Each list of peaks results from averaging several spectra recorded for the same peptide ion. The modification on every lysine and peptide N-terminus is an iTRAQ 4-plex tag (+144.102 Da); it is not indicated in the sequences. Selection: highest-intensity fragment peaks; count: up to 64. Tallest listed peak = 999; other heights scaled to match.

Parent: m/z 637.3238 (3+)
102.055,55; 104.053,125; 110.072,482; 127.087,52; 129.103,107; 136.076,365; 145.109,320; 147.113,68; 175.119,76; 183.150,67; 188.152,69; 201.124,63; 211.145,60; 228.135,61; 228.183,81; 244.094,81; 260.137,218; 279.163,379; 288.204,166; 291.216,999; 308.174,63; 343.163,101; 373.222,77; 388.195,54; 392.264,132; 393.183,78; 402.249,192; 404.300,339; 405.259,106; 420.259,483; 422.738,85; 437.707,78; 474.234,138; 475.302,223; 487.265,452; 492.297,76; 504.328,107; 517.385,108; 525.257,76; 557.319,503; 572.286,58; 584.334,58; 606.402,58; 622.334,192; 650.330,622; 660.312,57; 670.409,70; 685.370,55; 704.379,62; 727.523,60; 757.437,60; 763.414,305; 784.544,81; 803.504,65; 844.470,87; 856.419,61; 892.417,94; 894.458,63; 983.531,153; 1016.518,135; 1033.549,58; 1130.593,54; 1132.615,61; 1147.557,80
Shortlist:
#1 DINYLMGDSSIHEK (99%)
Formula: C77[13C]6H132N20[15N]2O27S | Calculated mass: 1908.9495 Da
Peak labels:
| m/z | ion |
|---|---|
| 291.216 | y1 |
| 420.259 | y2 |
| 557.319 | y3 |
| 279.163 | y3^2+ |
| 670.409 | y4 |
| 757.437 | y5 |
| 844.470 | y6 |
| 422.738 | y6^2+ |
| 1016.518 | y8 |
| 1147.557 | y9 |
| 260.137 | b1 |
| 373.222 | b2 |
| 487.265 | b3 |
| 650.330 | b4 |
| 763.414 | b5 |
| 894.458 | b6 |
| 402.249 | y2-H2O |
| 622.334 | a4 |
| 201.124 | internal-SI |
| 228.135 | internal-IN |
| 102.055 | immonium E |
| 104.053 | immonium M |
| 110.072 | immonium H |
| 136.076 | immonium Y |
| 145.109 | cleaved tag |

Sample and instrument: The sample was obtained from Plasmodium falciparum. Frag. method: HCD.